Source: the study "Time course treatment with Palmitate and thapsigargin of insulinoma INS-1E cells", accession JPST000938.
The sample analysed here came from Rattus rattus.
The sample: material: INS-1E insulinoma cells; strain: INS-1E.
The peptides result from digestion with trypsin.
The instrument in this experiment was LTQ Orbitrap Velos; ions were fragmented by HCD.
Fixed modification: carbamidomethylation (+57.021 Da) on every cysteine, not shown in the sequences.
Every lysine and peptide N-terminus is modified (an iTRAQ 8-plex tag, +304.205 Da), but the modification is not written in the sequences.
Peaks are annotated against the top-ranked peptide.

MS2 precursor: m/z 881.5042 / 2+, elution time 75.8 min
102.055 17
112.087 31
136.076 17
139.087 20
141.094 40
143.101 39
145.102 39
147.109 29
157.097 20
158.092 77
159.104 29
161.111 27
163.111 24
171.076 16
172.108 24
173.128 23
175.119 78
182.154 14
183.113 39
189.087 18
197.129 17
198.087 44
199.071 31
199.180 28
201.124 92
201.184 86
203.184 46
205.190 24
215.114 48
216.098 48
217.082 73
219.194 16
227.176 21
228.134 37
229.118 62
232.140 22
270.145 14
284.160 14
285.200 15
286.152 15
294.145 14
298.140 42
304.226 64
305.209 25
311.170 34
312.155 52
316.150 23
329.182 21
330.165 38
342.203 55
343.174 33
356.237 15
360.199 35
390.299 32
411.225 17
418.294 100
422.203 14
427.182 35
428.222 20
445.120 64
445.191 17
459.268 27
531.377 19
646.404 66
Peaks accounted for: immonium E 102.055, immonium R-NH3 112.087, y1-NH3 158.092, y1 175.119, y2-NH3 215.114, internal VGA 228.134, y2 232.140, y3-NH3 286.152, internal DIS-H2O 298.140, cleaved tag 305.209, internal LNT-H2O 311.170, internal ISE-H2O 312.155, internal DIS 316.150, internal LNT 329.182, internal ISE 330.165, internal LDI 342.203, y4-NH3 343.174, y4 360.199, a1 390.299, b1 418.294, internal DISE 445.191, y5 459.268, b2 531.377, b3 646.404
Putative peptide: LLDISELNTVGAGR
Certainty: very strong, 99%
Other candidates: none found
Modified residues: only the fixed ones
Calculated monoisotopic mass: 1760.9939 Da
Mass error: -0.0 ppm
From protein: Wolf-Hirschhorn syndrome candidate 2 (Human) (Nelfa, Q5U2N1)
Residues: 256-269
Neutral mass: 1760.994 Da